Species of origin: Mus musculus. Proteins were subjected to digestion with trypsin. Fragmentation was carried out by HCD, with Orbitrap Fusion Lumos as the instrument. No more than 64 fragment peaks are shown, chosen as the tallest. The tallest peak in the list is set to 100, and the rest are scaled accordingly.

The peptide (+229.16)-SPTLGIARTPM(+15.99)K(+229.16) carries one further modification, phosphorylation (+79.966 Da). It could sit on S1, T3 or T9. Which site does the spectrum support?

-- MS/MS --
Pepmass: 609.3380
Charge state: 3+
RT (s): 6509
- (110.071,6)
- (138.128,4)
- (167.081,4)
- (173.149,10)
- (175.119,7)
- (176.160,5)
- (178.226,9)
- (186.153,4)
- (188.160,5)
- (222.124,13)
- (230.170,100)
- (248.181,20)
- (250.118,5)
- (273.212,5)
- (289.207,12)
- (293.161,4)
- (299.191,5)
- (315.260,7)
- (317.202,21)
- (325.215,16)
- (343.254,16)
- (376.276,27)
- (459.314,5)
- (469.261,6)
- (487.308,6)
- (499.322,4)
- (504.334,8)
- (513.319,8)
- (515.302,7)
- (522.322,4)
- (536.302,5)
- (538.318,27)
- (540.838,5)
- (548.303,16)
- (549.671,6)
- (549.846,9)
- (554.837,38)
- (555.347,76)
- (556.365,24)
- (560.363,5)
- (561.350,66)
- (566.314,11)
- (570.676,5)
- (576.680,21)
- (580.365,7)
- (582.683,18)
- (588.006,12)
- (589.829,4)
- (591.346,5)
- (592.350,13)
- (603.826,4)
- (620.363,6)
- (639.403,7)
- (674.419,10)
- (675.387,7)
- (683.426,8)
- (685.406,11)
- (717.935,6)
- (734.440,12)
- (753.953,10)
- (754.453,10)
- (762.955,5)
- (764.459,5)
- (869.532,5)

Result: site T9, (+229.16)-SPTLGIART(+79.97)PM(+15.99)K(+229.16). Looking at b8^2 at 513.319, b3 at 515.302 and b5 at 685.406, the match is with T9, not with T3. ion(s): b1 at 317.202, b8^2 at 513.319 and b5 at 685.406 | fits: T9 | does not fit: S1.

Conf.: 99%
Annotation: {"376.276": "y1 +K(+229.16)", "620.363": "y3 +PM(+15.99)", "317.202": "b1 +(+229.16)-S", "515.302": "b3 +PT", "685.406": "b5 +LG", "869.532": "b7 +IA", "513.319": "b8^2 +R", "603.826": "b9^2 +T(+79.97)", "459.314": "y2-CH4SO", "556.365": "y3-CH4SO", "554.837": "b9-H3PO4^2", "289.207": "a1", "487.308": "a3", "576.680": "precursor-H3PO4^3", "588.006": "precursor-CH4SO^3", "230.170": "cleaved tag"}